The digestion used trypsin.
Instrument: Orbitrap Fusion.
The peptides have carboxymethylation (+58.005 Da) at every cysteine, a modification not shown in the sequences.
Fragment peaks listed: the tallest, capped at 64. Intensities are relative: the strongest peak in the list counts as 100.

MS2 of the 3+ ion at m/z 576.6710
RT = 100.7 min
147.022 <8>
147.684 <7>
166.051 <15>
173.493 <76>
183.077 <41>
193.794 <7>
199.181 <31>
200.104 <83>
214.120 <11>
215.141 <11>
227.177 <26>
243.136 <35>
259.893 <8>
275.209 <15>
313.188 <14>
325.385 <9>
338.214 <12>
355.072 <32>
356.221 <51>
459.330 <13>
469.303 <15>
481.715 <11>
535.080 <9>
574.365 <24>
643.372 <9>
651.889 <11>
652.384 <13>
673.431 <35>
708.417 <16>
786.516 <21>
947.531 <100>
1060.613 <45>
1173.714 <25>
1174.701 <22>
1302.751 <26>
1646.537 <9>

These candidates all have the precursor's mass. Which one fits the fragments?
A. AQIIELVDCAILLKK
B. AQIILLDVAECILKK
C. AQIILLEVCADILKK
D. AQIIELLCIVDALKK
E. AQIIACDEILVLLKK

Answer: D

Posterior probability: 99%
Annotated peaks:
- 183.077: b2-NH3
- 199.181: internal II-CO
- 200.104: b2
- 215.141: internal IE-CO
- 227.177: internal II
- 243.136: internal IE
- 275.209: y2
- 313.188: b3
- 356.221: internal IIE
- 459.330: y4
- 469.303: internal IIEL
- 574.365: y5
- 673.431: y6
- 708.417: y12++
- 786.516: y7
- 947.531: y8
- 1060.613: y9
- 1173.714: y10
- 1302.751: y11